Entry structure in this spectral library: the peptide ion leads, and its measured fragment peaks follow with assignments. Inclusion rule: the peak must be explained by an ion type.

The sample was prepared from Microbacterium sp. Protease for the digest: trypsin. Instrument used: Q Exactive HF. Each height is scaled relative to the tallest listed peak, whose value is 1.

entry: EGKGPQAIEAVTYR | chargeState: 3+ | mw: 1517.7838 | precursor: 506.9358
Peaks
112.087/0.05 R-NH3 immonium
136.076/0.10 Y immonium
143.118/0.10 int(AV-CO)
155.082/0.06 int(GP)
157.134/0.21 int(AI-CO)
158.093/0.07 y(1)-NH3
171.113/0.03 int(AV)
173.092/0.03 int(EA-CO)
175.119/0.47 y(1)
185.129/0.07 int(AI)
201.087/0.08 int(EA)
215.139/0.14 int(IE-CO)
226.118/0.03 b(5)-H2O++
237.124/0.07 int(TY-CO)
243.135/0.09 int(IE)
265.118/0.06 int(TY)
283.141/0.05 int(GPQ)
297.156/0.07 b(3)-H2O
321.157/0.12 y(2)-NH3
338.182/0.14 y(2)
354.177/0.16 b(4)-H2O
422.202/0.09 y(3)-NH3
439.230/0.50 y(3)
451.229/0.03 b(5)-H2O
538.300/0.35 y(4)
579.288/0.16 b(6)-H2O
597.296/0.03 b(6)
609.336/0.67 y(5)
650.326/0.41 b(7)-H2O
668.337/0.32 b(7)
720.370/0.17 y(6)-H2O
738.379/1.00 y(6)
763.408/0.09 b(8)-H2O
781.428/0.03 b(8)
851.465/0.14 y(7)
922.503/0.08 y(8)
Confidence in the match: 99%

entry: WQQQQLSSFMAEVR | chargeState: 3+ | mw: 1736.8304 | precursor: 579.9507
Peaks
120.081/1.00 F immonium
159.091/0.22 W immonium
175.119/0.63 y(1)
274.189/0.47 y(2)
474.269/0.51 y(4)
605.305/0.43 y(5)
752.373/0.23 y(6)
839.403/0.19 y(7)
926.444/0.42 y(8)
Confidence in the match: 99%

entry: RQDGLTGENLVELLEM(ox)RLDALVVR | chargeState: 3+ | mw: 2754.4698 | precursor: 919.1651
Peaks
201.124/0.05 int(VE-CO)
213.160/0.16 int(LV)
229.118/0.05 int(VE)
257.160/0.16 y(2)-NH3
274.188/0.05 y(2)
285.167/0.14 b(2)
312.228/0.07 int(LVV)
400.193/1.00 b(3)
542.768/0.05 b(10)++
557.376/0.94 y(5)
672.401/0.06 y(6)
785.491/0.06 y(7)
857.416/0.05 b(8)
971.458/0.13 b(9)
1183.613/0.06 b(11)
1312.643/0.20 b(12)
1426.803/0.05 y(12)-NH3
1667.877/0.13 b(15)
Confidence in the match: 99%

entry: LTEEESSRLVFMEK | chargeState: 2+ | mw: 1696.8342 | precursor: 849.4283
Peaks
120.081/0.17 F immonium
129.103/1.00 y(1)-H2O
130.086/0.47 y(1)-NH3
147.112/0.66 y(1)
187.145/0.13 a(2)
197.129/0.27 b(2)-H2O
215.139/0.12 b(2)
258.145/0.15 y(2)-H2O
276.155/0.29 y(2)
326.171/0.08 b(3)-H2O
407.196/0.28 y(3)
554.265/0.28 y(4)
1045.524/0.10 b(9)
1096.581/0.10 y(9)
1116.589/0.10 a(10)
1144.589/0.27 b(10)
1291.650/0.28 b(11)
1422.690/0.13 b(12)
1551.739/0.17 b(13)
Confidence in the match: 99%

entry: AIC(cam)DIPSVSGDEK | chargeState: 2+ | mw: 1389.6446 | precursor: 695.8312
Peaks
129.103/0.04 y(1)-H2O
130.087/0.01 y(1)-NH3
133.043/0.31 C(cam) immonium
147.113/0.02 y(1)
157.134/0.39 a(2)
185.092/0.04 int(PS)
185.129/0.16 b(2)
248.068/0.02 int(C(cam)D-CO)
258.146/0.04 y(2)-H2O
266.151/0.01 int(PSV-H2O)
276.065/0.58 int(C(cam)D)
276.155/0.05 y(2)
284.160/0.03 int(PSV)
345.159/0.08 b(3)
389.149/0.19 int(IC(cam)D)
391.184/0.01 y(3)
432.194/0.01 a(4)
442.179/0.01 b(4)-H2O
448.204/0.06 y(4)
460.186/0.27 b(4)
535.237/0.15 y(5)
543.241/0.10 int(PSVSGD)
634.302/0.04 y(6)
721.336/0.06 y(7)
800.383/0.07 y(8)-H2O
818.390/1.00 y(8)
931.483/0.10 y(9)
1046.502/0.11 y(10)
1206.534/0.13 y(11)
Confidence in the match: 99%